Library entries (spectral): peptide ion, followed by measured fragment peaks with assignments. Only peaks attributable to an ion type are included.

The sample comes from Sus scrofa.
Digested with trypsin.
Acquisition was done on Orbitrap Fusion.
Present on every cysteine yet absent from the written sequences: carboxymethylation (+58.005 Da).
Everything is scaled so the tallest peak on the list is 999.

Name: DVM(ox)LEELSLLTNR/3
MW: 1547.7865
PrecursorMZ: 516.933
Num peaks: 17
173.129 167 internal LS-28
175.119 123 y_1
187.108 238 a_2
201.124 118 internal LS
261.126 51 internal M(ox)L
272.137 65 y_2-17
289.164 89 y_2
362.140 289 b_3
373.184 94 y_3-17
390.212 633 y_3
475.225 151 b_4
485.285 105 y_4-18
503.297 999 y_4
604.272 190 b_5
616.381 409 y_5
703.411 536 y_6
733.314 186 b_6
P(correct): 0.90